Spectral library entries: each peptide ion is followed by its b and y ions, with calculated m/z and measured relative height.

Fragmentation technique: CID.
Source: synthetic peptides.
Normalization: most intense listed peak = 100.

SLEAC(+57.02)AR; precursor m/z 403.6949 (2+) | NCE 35
175.119 / 6 = y1
201.123 / 43 = b2
239.116 / 1 = y4^2
246.156 / 4 = y2
303.637 / 7 = y5^2
330.166 / 14 = b3
360.179 / 3 = y6^2
406.187 / 4 = y3
477.224 / 33 = y4
561.234 / 2 = b5
606.266 / 100 = y5
632.271 / 2 = b6
719.350 / 1 = y6

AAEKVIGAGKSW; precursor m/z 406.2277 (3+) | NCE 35
143.081 / 11 = b2
205.097 / 1 = y1
239.126 / 1 = y4^2
250.147 / 1 = b5^2
272.124 / 1 = b3
274.645 / 10 = y5^2
303.156 / 19 = y6^2
306.689 / 8 = b6^2
335.200 / 3 = b7^2
359.698 / 7 = y7^2
370.719 / 9 = b8^2
399.229 / 1 = b9^2
400.219 / 2 = b4
420.224 / 1 = y3
463.277 / 1 = b10^2
473.279 / 10 = y9^2
477.246 / 30 = y4
499.287 / 12 = b5
506.793 / 1 = b11^2
537.801 / 100 = y10^2
548.283 / 6 = y5
573.319 / 28 = y11^2
605.304 / 26 = y6
612.372 / 15 = b6
669.393 / 5 = b7
718.388 / 1 = y7
740.430 / 1 = b8
797.452 / 1 = b9
817.457 / 1 = y8

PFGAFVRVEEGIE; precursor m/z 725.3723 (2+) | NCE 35
245.128 / 7 = b2
261.145 / 2 = y2
302.150 / 10 = b3
318.166 / 3 = y3
373.187 / 13 = b4
388.216 / 2 = b7^2
416.214 / 1 = y7^2
437.750 / 1 = b8^2
447.209 / 7 = y4
465.748 / 1 = y8^2
502.272 / 13 = b9^2
520.255 / 13 = b5
539.282 / 1 = y9^2
566.793 / 25 = b10^2
576.251 / 3 = y5
595.304 / 90 = b11^2
603.312 / 2 = y11^2
619.324 / 14 = b6
651.846 / 100 = b12^2
675.320 / 4 = y6
676.846 / 2 = y12^2
775.425 / 18 = b7
831.421 / 25 = y7
874.493 / 20 = b8
930.489 / 28 = y8
1003.536 / 39 = b9
1077.557 / 27 = y9
1132.579 / 26 = b10
1148.595 / 6 = y10
1189.600 / 43 = b11
1205.616 / 39 = y11
1302.684 / 13 = b12
1352.684 / 5 = y12

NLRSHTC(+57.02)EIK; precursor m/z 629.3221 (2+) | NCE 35
228.134 / 1 = b2
260.197 / 17 = y2
304.667 / 1 = b5^2
355.191 / 2 = b6^2
384.235 / 7 = b3
389.239 / 2 = y3
394.192 / 2 = y6^2
435.206 / 7 = b7^2
437.708 / 2 = y7^2
471.267 / 3 = b4
499.727 / 100 = b8^2
515.759 / 5 = y8^2
549.270 / 10 = y4
556.269 / 77 = b9^2
572.301 / 10 = y9^2
608.326 / 49 = b5
650.318 / 9 = y5
709.374 / 4 = b6
787.377 / 6 = y6
869.405 / 7 = b7
874.409 / 9 = y7
998.447 / 47 = b8
1030.510 / 1 = y8
1111.531 / 24 = b9

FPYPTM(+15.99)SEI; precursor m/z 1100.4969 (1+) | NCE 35
348.177 / 1 = y3
408.192 / 2 = b3
495.212 / 3 = y4
505.245 / 1 = b4
596.260 / 3 = y5
606.292 / 9 = b5
693.312 / 100 = y6
753.328 / 11 = b6
840.360 / 5 = b7
856.376 / 38 = y7
953.428 / 14 = y8
969.402 / 28 = b8

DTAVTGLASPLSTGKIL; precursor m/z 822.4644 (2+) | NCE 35
245.186 / 1 = y2
288.119 / 1 = b3
373.281 / 1 = y3
387.187 / 4 = b4
430.302 / 3 = y4
458.279 / 1 = y9^2
488.235 / 4 = b5
531.350 / 4 = y5
545.257 / 2 = b6
550.340 / 1 = y11^2
618.382 / 100 = y6
629.374 / 1 = y13^2
658.341 / 10 = b7
678.909 / 1 = y14^2
700.375 / 10 = b15^2
714.427 / 1 = y15^2
729.378 / 24 = b8
731.466 / 1 = y7
756.917 / 37 = b16^2
764.951 / 3 = y16^2
816.410 / 1 = b9
828.519 / 3 = y8
913.463 / 1 = b10
915.551 / 23 = y9
986.588 / 8 = y10
1026.547 / 80 = b11
1099.672 / 2 = y11
1113.579 / 4 = b12
1156.694 / 6 = y12
1214.626 / 3 = b13
1257.741 / 8 = y13
1271.648 / 2 = b14
1356.810 / 1 = y14
1399.743 / 8 = b15
1427.847 / 1 = y15
1512.827 / 1 = b16
1528.895 / 1 = y16

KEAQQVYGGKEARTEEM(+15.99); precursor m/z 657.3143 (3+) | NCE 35
258.145 / 4 = b2
293.153 / 1 = b5^2
295.096 / 1 = y2
329.182 / 7 = b3
341.147 / 1 = y5^2
342.687 / 1 = b6^2
424.138 / 3 = y3
424.219 / 3 = b7^2
441.187 / 1 = y7^2
457.241 / 8 = b4
481.241 / 2 = b9^2
505.235 / 6 = y8^2
525.186 / 9 = y4
562.256 / 11 = y10^2
585.299 / 11 = b5
609.809 / 7 = b11^2
643.788 / 37 = y11^2
645.328 / 61 = b12^2
681.287 / 9 = y5
684.367 / 15 = b6
693.322 / 17 = y12^2
723.378 / 7 = b13^2
752.324 / 20 = y6
757.351 / 17 = y13^2
773.902 / 6 = b14^2
821.380 / 17 = y14^2
838.424 / 15 = b15^2
847.431 / 3 = b7
856.899 / 92 = y15^2
881.367 / 27 = y7
902.945 / 82 = b16^2
904.452 / 1 = b8
921.420 / 100 = y16^2
961.474 / 12 = b9
1066.483 / 3 = y9
1123.505 / 11 = y10
1286.568 / 3 = y11
1385.637 / 1 = y12

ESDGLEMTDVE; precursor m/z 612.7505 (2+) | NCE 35
217.082 / 2 = b2
247.129 / 7 = y2
332.109 / 1 = b3
362.156 / 7 = y3
389.130 / 1 = b4
463.203 / 39 = y4
594.244 / 100 = y5
631.257 / 31 = b6
723.287 / 35 = y6
762.297 / 41 = b7
836.371 / 2 = y7
863.345 / 21 = b8
893.392 / 3 = y8
978.372 / 19 = b9
1008.419 / 2 = y9
1077.440 / 65 = b10
1095.451 / 1 = y10

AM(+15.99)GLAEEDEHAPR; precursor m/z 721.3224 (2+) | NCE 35
219.080 / 4 = b2
272.172 / 39 = y2
276.101 / 14 = b3
343.209 / 32 = y3
389.185 / 10 = b4
427.194 / 2 = y7^2
460.222 / 6 = b5
480.268 / 34 = y4
491.715 / 1 = y8^2
527.233 / 6 = y9^2
583.775 / 7 = y10^2
585.740 / 1 = b11^2
589.265 / 7 = b6
609.310 / 41 = y5
612.286 / 89 = y11^2
634.267 / 1 = b12^2
685.804 / 14 = y12^2
724.337 / 3 = y6
833.335 / 16 = b8
853.380 / 45 = y7
962.377 / 5 = b9
982.422 / 72 = y8
1053.460 / 100 = y9
1099.436 / 37 = b10
1166.544 / 7 = y10
1170.473 / 51 = b11
1223.565 / 33 = y11
1267.526 / 2 = b12

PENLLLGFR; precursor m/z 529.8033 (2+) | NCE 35
175.119 / 5 = y1
227.103 / 23 = b2
303.192 / 1 = y5^2
322.187 / 5 = y2
341.146 / 25 = b3
379.209 / 46 = y3
454.230 / 33 = b4
481.277 / 1 = y8^2
492.293 / 62 = y4
567.314 / 8 = b5
605.377 / 100 = y5
680.398 / 13 = b6
718.461 / 17 = y6
737.419 / 1 = b7
832.504 / 84 = y7
884.488 / 3 = b8
961.547 / 15 = y8

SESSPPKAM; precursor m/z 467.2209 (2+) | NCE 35
150.058 / 6 = y1
217.082 / 58 = b2
221.095 / 4 = y2
272.152 / 10 = y5^2
304.114 / 14 = b3
315.668 / 1 = y6^2
349.190 / 2 = y3
357.177 / 1 = b7^2
359.184 / 9 = y7^2
391.146 / 17 = b4
446.243 / 13 = y4
488.199 / 2 = b5
543.296 / 87 = y5
585.251 / 1 = b6
630.328 / 28 = y6
713.346 / 6 = b7
717.360 / 100 = y7
784.384 / 17 = b8
846.403 / 1 = y8

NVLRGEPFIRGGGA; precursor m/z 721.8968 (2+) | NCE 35
214.119 / 3 = b2
261.119 / 2 = y4
327.203 / 5 = b3
339.190 / 1 = y7^2
417.220 / 7 = y5
452.238 / 2 = y9^2
457.248 / 3 = b8^2
483.304 / 11 = b4
513.790 / 7 = b9^2
530.305 / 14 = y6
540.325 / 7 = b5
591.841 / 23 = b10^2
615.341 / 12 = y12^2
620.352 / 13 = b11^2
648.862 / 9 = b12^2
669.368 / 91 = b6
677.373 / 100 = y7
766.421 / 3 = b7
774.426 / 85 = y8
903.468 / 5 = y9
913.489 / 21 = b8
960.490 / 35 = y10
1026.573 / 18 = b9
1116.591 / 1 = y11
1182.674 / 1 = b10
1229.675 / 1 = y12
1239.696 / 1 = b11
1296.717 / 1 = b12
1328.743 / 1 = y13

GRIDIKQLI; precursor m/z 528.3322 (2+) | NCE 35
214.130 / 5 = b2
245.186 / 15 = y2
278.166 / 1 = b5^2
307.715 / 1 = y5^2
327.214 / 1 = b3
342.214 / 6 = b6^2
365.229 / 1 = y6^2
373.245 / 6 = y3
406.243 / 21 = b7^2
421.771 / 1 = y7^2
442.241 / 46 = b4
462.785 / 100 = b8^2
499.821 / 4 = y8^2
501.340 / 7 = y4
555.325 / 36 = b5
614.424 / 25 = y5
683.420 / 57 = b6
729.451 / 1 = y6
811.478 / 23 = b7
842.535 / 1 = y7
924.562 / 3 = b8

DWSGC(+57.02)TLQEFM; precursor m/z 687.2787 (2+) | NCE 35
297.127 / 33 = y2
302.114 / 8 = b2
389.146 / 10 = b3
426.169 / 30 = y3
446.167 / 6 = b4
554.228 / 98 = y4
606.198 / 100 = b5
667.312 / 51 = y5
707.245 / 21 = b6
768.360 / 84 = y6
820.329 / 77 = b7
928.390 / 12 = y7
948.388 / 91 = b8
985.412 / 19 = y8
1072.444 / 8 = y9
1077.431 / 84 = b9
1224.499 / 75 = b10
1258.523 / 1 = y10